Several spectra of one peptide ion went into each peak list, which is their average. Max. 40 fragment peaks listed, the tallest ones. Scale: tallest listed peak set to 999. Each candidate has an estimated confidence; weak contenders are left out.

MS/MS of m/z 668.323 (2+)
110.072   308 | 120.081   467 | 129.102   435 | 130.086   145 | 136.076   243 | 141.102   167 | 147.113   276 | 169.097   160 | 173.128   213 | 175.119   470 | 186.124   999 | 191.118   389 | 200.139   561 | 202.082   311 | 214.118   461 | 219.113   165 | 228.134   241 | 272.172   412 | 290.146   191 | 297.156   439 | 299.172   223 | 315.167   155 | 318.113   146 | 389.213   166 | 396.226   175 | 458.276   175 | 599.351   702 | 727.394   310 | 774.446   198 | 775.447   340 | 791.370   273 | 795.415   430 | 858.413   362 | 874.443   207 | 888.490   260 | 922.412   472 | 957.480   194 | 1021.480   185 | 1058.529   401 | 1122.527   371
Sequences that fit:
#1 NVTVMAM(ox)DSVPR (secure, 98%)
Formula: C54H94N16O19S2; Monoisotopic mass: 1334.6323 Da; Explained intensity: 43%; Backbone bonds with an ion: 7 of 11; Protein match: NAD(P) transhydrogenase subunit alpha (pntA, P07001); Position in protein: 109-120; Organism: Escherichia coli; Order taken from the database: N1-V2, A6-D8, S9-V10
Assignments:
110.072   308 [?] | 120.081   467 [?] | 129.102   435 [?] | 130.086   145 [?] | 136.076   243 [?] | 141.102   167 [?] | 147.113   276 [?] | 169.097   160 [?] | 173.128   213 [?] | 175.119   470 [y1] | 186.124   999 [a2] | 191.118   389 [?] | 200.139   561 [?] | 202.082   311 [?] | 214.118   461 [b2] | 219.113   165 [?] | 228.134   241 [?] | 272.172   412 [y2] | 290.146   191 [?] | 297.156   439 [b3-H2O] | 299.172   223 [?] | 315.167   155 [b3] | 318.113   146 [?] | 389.213   166 [?] | 396.226   175 [b4-H2O] | 458.276   175 [y4] | 599.351   702 [?] | 727.394   310 [?] | 774.446   198 [?] | 775.447   340 [?] | 791.370   273 [y7] | 795.415   430 [?] | 858.413   362 [y8-CH4SO] | 874.443   207 [?] | 888.490   260 [?] | 922.412   472 [y8] | 957.480   194 [y9-CH4SO] | 1021.480   185 [y9] | 1058.529   401 [y10-CH4SO] | 1122.527   371 [y10]

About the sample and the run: Species: Escherichia coli. Fragmentation | HCD.